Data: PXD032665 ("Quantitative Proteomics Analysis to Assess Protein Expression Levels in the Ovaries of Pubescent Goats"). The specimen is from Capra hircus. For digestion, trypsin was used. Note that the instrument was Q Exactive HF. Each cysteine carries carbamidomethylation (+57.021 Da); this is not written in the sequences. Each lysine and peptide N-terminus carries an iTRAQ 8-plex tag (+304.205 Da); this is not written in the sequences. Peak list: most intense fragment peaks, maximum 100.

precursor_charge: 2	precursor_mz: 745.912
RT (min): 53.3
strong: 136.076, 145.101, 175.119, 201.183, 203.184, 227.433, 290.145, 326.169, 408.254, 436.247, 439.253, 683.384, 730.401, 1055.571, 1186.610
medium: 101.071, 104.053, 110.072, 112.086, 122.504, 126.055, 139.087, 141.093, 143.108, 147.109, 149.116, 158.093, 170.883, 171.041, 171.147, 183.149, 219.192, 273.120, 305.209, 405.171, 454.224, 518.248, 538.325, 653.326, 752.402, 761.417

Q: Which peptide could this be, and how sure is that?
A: MPIDLVIDDR 99%

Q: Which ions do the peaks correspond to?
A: 104.053 [immonium M], 112.086 [immonium R-NH3], 158.093 [y1-NH3], 175.119 [y1], 273.120 [y2-NH3], 290.145 [y2], 305.209 [tag ion], 326.169 [internal PID], 405.171 [y3], 408.254 [a1], 436.247 [b1], 439.253 [internal PIDL], 518.248 [y4], 538.325 [internal PIDLV], 730.401 [y6], 761.417 [b4], 1055.571 [y9]

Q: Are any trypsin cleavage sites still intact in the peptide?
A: There are none.